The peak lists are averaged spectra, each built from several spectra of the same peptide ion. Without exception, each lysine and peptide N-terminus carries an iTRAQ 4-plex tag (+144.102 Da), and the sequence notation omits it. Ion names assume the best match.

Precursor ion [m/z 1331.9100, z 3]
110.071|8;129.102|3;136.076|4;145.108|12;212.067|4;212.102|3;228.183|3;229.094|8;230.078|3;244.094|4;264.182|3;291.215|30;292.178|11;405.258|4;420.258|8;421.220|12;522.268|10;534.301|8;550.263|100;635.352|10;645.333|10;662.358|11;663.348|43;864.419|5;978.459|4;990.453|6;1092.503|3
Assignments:
  291.22 y1
  420.26 y2
  534.30 y3
  662.36 y4
  864.42 y6
  978.46 y7
  1092.50 y8
  292.18 b1
  421.22 b2
  550.26 b3
  663.35 b4
  990.45 b7
  645.33 b4-H2O
  264.18 a1
  522.27 a3
  635.35 a4
  212.10 int. PN
  229.09 int. NN
  230.08 int. DN
  244.09 int. EN
  110.07 imm(H)
  145.11 whole tag
Sequence: FEEIPDDPNNSLDNTENSEHMNTNNNSDQNEK
Estimated confidence: 90%
Modifications: only the fixed ones; Molecular formula: C155[13C]6H245N47[15N]2O68S; Calculated mass: 3992.7082 Da; Matched intensity: 95%; Bond coverage: 12 of 31; Residues whose order the peaks leave open: P5-D7, P8-N24, S27-D28

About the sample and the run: Sample: Plasmodium falciparum. The peptide ions were fragmented by HCD.